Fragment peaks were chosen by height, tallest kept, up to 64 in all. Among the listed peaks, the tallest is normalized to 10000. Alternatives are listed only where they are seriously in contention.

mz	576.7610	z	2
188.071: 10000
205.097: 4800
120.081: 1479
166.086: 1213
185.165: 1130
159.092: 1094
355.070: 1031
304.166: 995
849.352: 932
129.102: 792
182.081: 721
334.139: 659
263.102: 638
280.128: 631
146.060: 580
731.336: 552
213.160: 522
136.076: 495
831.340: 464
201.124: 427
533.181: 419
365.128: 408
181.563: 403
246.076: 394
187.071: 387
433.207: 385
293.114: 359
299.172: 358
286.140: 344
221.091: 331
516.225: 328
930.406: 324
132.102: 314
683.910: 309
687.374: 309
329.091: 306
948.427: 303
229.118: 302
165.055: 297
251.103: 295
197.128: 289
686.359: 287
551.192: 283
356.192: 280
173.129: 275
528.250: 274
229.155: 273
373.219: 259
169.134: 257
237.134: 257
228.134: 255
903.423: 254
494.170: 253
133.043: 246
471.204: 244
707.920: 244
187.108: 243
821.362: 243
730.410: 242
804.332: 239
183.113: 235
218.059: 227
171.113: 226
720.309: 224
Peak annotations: 120.081 = immonium F | 133.043 = immonium C(cam) | 159.092 = immonium W | 171.113 = b2+ | 205.097 = y1+ | 286.140 = int(GEV) | 299.172 = b3+ | 304.166 = y2+ | 334.139 = int(FGE) | 356.192 = b4+ | 365.128 = int(GC[Carbamidomethyl]F) | 433.207 = y3+ | 494.170 = int(C[Carbamidomethyl]FGE) | 516.225 = b5+ | 720.309 = b7+ | 821.362 = a8+ | 831.340 = b8-H2O+ | 849.352 = b8+ | 930.406 = b9-H2O+ | 948.427 = b9+
Sequence: LGQGC[Carbamidomethyl]FGEVW (prob. 0.99)
Modified residues: carbamidomethylation on C5 | Molecular formula: C52H73N13O15S | Calculated mass: 1151.5070 Da | Precursor mass error: +0.4 ppm | Intensity explained: 34% | Specificity: one end was not made by the enzyme

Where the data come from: The sample is from Homo sapiens. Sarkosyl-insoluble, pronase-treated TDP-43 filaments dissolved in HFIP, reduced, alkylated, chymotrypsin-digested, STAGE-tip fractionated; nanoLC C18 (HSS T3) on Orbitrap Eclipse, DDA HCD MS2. The digesting enzyme was chymotrypsin. Peptides were fragmented with HCD and the spectra were recorded on Orbitrap Eclipse.